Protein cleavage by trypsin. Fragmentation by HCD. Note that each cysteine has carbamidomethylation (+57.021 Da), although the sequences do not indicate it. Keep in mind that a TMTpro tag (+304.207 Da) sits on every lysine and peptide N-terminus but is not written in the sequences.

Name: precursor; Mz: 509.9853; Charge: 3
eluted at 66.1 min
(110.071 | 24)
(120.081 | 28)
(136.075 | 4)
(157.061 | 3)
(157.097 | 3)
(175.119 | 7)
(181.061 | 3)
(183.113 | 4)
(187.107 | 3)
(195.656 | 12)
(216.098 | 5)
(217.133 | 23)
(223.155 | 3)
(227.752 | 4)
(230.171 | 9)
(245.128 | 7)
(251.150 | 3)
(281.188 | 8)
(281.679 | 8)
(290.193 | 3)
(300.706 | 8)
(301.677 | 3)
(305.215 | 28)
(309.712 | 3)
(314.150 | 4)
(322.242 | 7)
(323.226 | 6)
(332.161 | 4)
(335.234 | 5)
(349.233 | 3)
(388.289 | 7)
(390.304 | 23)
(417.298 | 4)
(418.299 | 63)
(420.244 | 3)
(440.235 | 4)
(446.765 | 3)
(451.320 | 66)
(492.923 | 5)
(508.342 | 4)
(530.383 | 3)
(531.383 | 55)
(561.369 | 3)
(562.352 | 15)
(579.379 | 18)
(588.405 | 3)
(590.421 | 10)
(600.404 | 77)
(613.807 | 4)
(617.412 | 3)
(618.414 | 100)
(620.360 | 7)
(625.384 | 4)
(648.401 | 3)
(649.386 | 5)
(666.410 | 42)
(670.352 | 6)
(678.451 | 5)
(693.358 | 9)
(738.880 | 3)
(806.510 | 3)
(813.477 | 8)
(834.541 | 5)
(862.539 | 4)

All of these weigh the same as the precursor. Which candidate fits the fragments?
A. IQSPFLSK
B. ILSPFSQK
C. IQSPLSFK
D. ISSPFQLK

B; ILSPFSQK.

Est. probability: 0.99
Explained peaks: 451.320 (y1), 579.379 (y2), 290.193 (y2++), 666.410 (y3), 813.477 (y4), 418.299 (b1), 531.383 (b2), 618.414 (b3), 862.539 (b5), 561.369 (y2-H2O), 562.352 (y2-NH3), 281.679 (y2-NH3++), 648.401 (y3-H2O), 649.386 (y3-NH3), 446.765 (y5-H2O++), 600.404 (b3-H2O), 390.304 (a1), 590.421 (a3), 834.541 (a5), 216.098 (internal SQ), 217.133 (internal PF-CO), 245.128 (internal PF), 314.150 (internal SPF-H2O), 332.161 (internal SPF), 120.081 (imm. F), 305.215 (tag ion)